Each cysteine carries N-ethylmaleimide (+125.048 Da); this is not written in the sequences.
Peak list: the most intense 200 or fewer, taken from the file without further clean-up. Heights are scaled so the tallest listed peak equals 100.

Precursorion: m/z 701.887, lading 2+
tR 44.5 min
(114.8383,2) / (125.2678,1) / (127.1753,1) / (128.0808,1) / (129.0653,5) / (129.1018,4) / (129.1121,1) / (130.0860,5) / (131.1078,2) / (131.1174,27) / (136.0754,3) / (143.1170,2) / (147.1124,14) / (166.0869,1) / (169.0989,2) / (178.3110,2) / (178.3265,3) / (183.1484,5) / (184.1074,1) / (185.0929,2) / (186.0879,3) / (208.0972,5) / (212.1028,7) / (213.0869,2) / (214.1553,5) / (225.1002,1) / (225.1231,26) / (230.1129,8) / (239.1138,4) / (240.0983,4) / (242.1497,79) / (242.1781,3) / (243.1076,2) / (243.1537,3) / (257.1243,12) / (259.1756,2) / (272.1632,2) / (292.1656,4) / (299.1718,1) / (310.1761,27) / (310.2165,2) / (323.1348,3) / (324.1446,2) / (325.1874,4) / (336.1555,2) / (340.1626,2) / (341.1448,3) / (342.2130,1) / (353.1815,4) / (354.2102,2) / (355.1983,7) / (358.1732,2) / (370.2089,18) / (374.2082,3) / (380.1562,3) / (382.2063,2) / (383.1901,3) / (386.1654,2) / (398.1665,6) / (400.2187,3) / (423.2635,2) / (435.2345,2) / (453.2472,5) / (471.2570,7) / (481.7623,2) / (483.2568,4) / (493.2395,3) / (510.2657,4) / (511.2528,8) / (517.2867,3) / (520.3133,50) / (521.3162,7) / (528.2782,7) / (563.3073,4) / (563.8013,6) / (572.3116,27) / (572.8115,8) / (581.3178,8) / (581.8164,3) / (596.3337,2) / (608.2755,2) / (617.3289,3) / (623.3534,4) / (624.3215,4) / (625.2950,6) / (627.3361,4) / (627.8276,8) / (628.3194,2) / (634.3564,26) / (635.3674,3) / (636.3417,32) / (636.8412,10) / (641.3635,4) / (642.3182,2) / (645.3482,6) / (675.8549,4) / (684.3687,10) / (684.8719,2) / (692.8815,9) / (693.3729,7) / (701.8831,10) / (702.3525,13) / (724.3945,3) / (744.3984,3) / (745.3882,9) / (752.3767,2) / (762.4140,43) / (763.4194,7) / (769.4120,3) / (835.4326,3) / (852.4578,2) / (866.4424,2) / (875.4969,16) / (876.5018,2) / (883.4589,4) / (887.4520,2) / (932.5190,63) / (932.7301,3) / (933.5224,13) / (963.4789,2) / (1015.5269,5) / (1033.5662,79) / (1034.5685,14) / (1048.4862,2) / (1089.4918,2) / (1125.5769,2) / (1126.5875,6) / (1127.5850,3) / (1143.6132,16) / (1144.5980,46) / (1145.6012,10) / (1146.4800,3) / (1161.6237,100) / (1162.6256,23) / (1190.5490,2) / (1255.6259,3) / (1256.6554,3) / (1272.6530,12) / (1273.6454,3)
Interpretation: IQQTGIQNPIYK
Certainty: 99%
Lower-ranked matches: none in contention
Mods: none | Elemental formula: C63H103N17O19 | Matched intensity: 80% | Backbone bonds with an ion: 11 of 11 | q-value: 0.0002 | Precursor neutral mass: 1401.759 Da | Stretches of unproven order: none
Peak assignments: y10 (1161.6237) | b2 (242.1497) | y9 (1033.5662) | y8 (932.5190) | y4 (520.3133) | y10-17 (1144.5980) | y6 (762.4140) | y11-18^2+ (636.3417) | y2 (310.1761) | y10-18^2+ (572.3116) | y5 (634.3564) | b2-17 (225.1231) | y10 isotope (1162.6256) | b3 (370.2089) | y7 (875.4969) | y10-18 (1143.6132) | y9 isotope (1034.5685) | y1 (147.1124) | y8 isotope (933.5224) | y11-17 (1272.6530) | int QQ (257.1243) | y10-17 isotope (1145.6012) | y11-18^2+ isotope (636.8412) | precursor^2+ (701.8831) | y6-17 (745.3882) | precursor-18^2+ (692.8815) | y10^2+ (581.3178) | int QT (230.1129) | b5-17 (511.2528) | y10-18^2+ isotope (572.8115) | y4 isotope (521.3162) | precursor-17^2+ (693.3729) | int NP (212.1028) | y6 isotope (763.4194) | b5 (528.2782) | b4 (471.2570) | y11^2+ (645.3482) | y1-17 (130.0860) | a2 (214.1553) | b4-18 (453.2472) | b5-18 (510.2657) | y1-18 (129.1018) | b3-17 (353.1815) | b6 (641.3635) | int NPI (325.1874) | b6-18 (623.3534) | y2-18 (292.1656) | b8 (883.4589) | b2 isotope (243.1537) | y5-17 (617.3289) | int QTGI (400.2187) | y11-17 isotope (1273.6454) | b7 (769.4120) | int PIY (374.2082) | y10^2+ isotope (581.8164) | Y immonium (136.0754) | y9^2+ (517.2867) | b11 (1256.6554) | y7 isotope (876.5018) | y3 (423.2635) | int QNP (340.1626) | b8-17 (866.4424) | b9-17 (963.4789) | int QQT (358.1732) | int QN (243.1076) | a3 (342.2130) | int GIQ (299.1718) | int NP-28 (184.1074)

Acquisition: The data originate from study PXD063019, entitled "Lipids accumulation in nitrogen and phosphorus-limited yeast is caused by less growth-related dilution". The study's record names Yarrowia lipolytica and Rhodotorula toruloides. The sample: strain: IFO0880; material: cells; method: label-free data-dependent acquisition, Orbitrap Fusion Lumos. The digesting enzyme was trypsin. The method of fragmentation was HCD.